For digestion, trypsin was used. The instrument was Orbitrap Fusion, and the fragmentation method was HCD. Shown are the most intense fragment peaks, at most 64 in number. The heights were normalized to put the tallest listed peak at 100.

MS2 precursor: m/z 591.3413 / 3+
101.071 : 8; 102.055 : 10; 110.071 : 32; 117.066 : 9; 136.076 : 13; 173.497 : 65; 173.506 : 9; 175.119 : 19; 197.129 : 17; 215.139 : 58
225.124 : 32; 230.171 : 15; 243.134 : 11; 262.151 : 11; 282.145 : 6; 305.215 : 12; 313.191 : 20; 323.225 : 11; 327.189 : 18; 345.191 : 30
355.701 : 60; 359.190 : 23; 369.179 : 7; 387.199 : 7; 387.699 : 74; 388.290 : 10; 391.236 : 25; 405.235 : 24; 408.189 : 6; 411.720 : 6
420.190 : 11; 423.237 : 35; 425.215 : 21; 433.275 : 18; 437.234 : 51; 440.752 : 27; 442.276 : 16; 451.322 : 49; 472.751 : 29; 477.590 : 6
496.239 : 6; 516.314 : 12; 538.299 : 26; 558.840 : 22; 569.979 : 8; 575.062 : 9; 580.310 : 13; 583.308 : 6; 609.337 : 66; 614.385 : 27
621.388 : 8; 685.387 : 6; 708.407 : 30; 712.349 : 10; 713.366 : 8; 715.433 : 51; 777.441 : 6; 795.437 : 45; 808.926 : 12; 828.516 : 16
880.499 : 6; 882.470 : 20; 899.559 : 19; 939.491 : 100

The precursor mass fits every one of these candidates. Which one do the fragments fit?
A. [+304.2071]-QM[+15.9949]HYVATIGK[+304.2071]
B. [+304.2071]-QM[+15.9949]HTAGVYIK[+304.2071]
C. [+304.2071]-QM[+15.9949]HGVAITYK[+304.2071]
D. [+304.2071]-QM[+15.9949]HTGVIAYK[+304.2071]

C, namely [+304.2071]-QM[+15.9949]HGVAITYK[+304.2071].

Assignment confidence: confident, 99%
Annotated peaks: 101.071 -> imm. Q, 110.071 -> imm. H, 136.076 -> imm. Y, 305.215 -> tag ion, 359.190 -> b3++, 387.699 -> b4++, 433.275 -> b1, 437.234 -> b5++, 451.322 -> y1, 472.751 -> b6++, 516.314 -> b2-CH4SO, 580.310 -> b2, 614.385 -> y2, 715.433 -> y3, 828.516 -> y4, 880.499 -> b6-CH4SO, 899.559 -> y5